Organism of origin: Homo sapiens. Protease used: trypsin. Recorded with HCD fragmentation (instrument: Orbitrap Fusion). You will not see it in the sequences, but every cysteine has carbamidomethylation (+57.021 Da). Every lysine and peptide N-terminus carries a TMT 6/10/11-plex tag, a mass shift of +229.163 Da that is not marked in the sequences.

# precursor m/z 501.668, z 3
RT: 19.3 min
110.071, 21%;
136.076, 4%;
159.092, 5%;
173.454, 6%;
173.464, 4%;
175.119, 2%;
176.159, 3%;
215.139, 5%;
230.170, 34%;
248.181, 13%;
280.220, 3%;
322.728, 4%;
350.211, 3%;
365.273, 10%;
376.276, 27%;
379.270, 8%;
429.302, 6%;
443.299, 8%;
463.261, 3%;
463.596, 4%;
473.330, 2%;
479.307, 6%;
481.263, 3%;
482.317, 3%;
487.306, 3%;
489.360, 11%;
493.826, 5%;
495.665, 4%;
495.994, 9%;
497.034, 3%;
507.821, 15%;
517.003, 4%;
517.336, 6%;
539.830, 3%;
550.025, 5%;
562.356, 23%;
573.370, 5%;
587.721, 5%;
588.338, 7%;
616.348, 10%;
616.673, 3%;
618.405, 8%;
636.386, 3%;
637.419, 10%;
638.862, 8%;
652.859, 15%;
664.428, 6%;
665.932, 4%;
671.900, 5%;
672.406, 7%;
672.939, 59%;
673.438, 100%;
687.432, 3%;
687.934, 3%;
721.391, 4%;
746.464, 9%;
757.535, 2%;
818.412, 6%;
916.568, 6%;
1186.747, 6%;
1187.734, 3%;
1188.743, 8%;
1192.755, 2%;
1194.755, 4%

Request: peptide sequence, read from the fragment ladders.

Precursor neutral mass is 1501.982 Da (m/z 501.668, charge state 3+).

y series from the C-terminal end, starting value H2O + H+ (19.018):
y1 376.276: +357.258 = K(+229.16)
y2 489.360: +113.084 = L/I
y3 618.405: +129.045 = E
y4 746.464: +128.059 = Q
y6 916.568: +170.104 = a gap that may be A + V, or G + L/I (this step gives no order)
From: last y ion; to: whole peptide (MH+); difference: 586.42 = K(+229.16) with the terminal +229.16

Reading, N- to C-terminus: K[gap 170.104]QELK (unresolved stretches are given as masses). L = Leu or Ile.

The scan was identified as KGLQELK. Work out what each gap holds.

- GL: calculated 170.106, observed 170.104
Whole peptide: calculated 1501.980 Da, measured 1501.982.

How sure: very strong, 99%
Peak assignments: 230.170 -> tag ion, 322.728 -> b2^2, 376.276 -> y1, 379.270 -> b3^2, 443.299 -> b4^2, 489.360 -> y2, 495.665 -> parent-H2O^3, 495.994 -> parent-NH3^3, 507.821 -> b5^2, 618.405 -> y3, 746.464 -> y4, 757.535 -> b3, 916.568 -> y6